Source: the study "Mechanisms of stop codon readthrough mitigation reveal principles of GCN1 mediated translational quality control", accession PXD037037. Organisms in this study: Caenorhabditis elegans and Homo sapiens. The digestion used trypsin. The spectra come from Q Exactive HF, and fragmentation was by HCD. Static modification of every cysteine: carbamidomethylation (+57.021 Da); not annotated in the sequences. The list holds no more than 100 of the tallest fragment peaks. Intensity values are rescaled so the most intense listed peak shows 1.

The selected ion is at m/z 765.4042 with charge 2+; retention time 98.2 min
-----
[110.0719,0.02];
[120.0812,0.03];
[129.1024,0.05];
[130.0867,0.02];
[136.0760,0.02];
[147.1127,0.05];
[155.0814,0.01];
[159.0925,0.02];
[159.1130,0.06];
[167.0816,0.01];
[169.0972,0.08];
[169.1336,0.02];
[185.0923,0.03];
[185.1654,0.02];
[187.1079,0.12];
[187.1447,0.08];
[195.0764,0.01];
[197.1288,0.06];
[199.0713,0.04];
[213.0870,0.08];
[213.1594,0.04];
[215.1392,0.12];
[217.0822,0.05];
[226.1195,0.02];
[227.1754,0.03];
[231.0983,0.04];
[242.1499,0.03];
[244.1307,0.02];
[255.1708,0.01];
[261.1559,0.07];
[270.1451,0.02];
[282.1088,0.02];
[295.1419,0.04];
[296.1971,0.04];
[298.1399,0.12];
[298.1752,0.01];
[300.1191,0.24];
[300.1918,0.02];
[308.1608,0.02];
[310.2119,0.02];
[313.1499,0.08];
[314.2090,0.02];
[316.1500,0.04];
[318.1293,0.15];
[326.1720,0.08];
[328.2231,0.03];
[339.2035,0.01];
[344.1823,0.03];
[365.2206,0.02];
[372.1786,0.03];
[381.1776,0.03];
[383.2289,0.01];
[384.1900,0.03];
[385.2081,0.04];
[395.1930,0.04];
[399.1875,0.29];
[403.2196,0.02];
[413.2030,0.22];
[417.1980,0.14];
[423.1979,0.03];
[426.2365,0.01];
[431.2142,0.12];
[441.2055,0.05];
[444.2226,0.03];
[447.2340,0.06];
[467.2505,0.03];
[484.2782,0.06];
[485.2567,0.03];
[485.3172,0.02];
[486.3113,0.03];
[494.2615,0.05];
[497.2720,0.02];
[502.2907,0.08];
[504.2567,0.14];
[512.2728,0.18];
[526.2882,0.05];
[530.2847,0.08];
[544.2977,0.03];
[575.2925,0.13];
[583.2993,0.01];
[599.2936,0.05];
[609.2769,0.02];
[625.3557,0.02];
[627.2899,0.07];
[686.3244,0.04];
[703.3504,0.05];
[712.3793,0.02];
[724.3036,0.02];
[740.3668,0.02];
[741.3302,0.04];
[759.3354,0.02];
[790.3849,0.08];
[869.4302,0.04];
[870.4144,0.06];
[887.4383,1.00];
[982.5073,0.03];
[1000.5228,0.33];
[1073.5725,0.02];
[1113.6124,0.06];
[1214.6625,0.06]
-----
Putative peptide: VSETIIPSQAGWNK - 0.99
Explained intensity: 78% | Bonds covered: 12 of 13 | Source protein: Protein unc-87 (unc-87, P37806) | Protein positions: 512-525 | Organism: Caenorhabditis elegans | Order not shown by the fragments: V1-S2
Peak annotations: 887.4383 -> y8+; 1000.5228 -> y9+; 399.1875 -> b4-H2O+; 300.1191 -> SET-H2O internal; 512.2728 -> b5-H2O+; 318.1293 -> SET internal; 417.1980 -> b4+; 504.2567 -> y4+; 575.2925 -> y5+; 298.1399 -> b3-H2O+; 215.1392 -> TI internal; 187.1079 -> b2+; 431.2142 -> SETI internal; 169.0972 -> b2-H2O+; 213.0870 -> ET-H2O internal; 187.1447 -> TI-CO internal; 502.2907 -> a5+; 326.1720 -> ETI-H2O internal; 530.2847 -> b5+; 313.1499 -> PSQ internal; 790.3849 -> y7+; 261.1559 -> y2+; 627.2899 -> PSQAGW internal; 870.4144 -> y8-NH3+; 159.1130 -> a2+; 1113.6124 -> y10+; 197.1288 -> TI-H2O internal; 1214.6625 -> y11+; 447.2340 -> y3+; 217.0822 -> SE internal; 129.1024 -> y1-H2O+; 147.1127 -> y1+; 703.3504 -> y6+; 316.1500 -> b3+; 869.4302 -> y8-H2O+; 231.0983 -> ET internal; 199.0713 -> SE-H2O internal; 295.1419 -> PSQ-H2O internal; 686.3244 -> y6-NH3+; 384.1900 -> PSQA internal; 444.2226 -> y8++; 185.0923 -> PS internal; 344.1823 -> ETI internal; 328.2231 -> TII internal; 227.1754 -> II internal; 982.5073 -> y9-H2O+; 159.0925 -> immonium W; 130.0867 -> y1-NH3+; 310.2119 -> TII-H2O internal; 244.1307 -> y2-NH3+; 625.3557 -> b6-H2O+; 426.2365 -> IPSQ internal; 298.1752 -> IPS internal; 167.0816 -> PS-H2O internal